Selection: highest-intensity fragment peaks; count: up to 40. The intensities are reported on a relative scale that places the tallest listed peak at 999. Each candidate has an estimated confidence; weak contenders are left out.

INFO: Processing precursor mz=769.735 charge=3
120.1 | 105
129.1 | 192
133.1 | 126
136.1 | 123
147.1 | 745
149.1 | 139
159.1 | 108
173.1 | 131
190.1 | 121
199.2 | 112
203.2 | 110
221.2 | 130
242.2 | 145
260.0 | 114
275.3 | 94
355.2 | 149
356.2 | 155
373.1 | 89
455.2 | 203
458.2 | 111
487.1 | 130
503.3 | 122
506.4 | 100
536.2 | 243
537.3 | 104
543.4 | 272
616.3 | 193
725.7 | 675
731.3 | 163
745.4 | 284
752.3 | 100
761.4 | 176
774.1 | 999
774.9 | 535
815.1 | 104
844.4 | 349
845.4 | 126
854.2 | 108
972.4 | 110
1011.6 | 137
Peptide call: N(+0.98)GSLLDC(+57.02)PPPEDPTIAQLLKK
Match confidence: fairly high, 95%
Mods: deamidation on N1 and carbamidomethylation on C7
Elemental formula: C101H167N25O34S
Intensity explained: 50%
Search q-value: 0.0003
Protein match: Phosphoinositide 3-kinase regulatory subunit 4 (Pik3r4, Q8VD65)
Organism: Mus musculus
Order not shown by the fragments: N1-G2, L5-D6, P9-D12, P13-L19
Annotation: 129.1 = y1-H2O | 147.1 = y1 | 173.1 = b2 | 242.2 = b3-H2O | 260.0 = b3 | 275.3 = y2 | 355.2 = b4-H2O | 356.2 = b4-NH3 | 373.1 = b4 | 458.2 = a5 or y8^2 | 506.4 = y9^2 | 725.7 = y13^2 | 761.4 = b7 | 774.1 = y14^2 | 854.2 = y15^2 | 1011.6 = y9

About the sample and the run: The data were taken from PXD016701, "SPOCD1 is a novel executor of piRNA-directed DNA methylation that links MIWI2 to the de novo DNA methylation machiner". This one is from Mus musculus. Experimental condition: material: foetal testis; time: embryonic day 16.5; genotype: wild type; treatment: benzonase; extract: anti-HA immunoprecipitation. The sample was digested using trypsin. The fragmentation method was HCD, and the measurements were made on Orbitrap Fusion Lumos. Expect fragment mass errors of up to 0.5 m/z.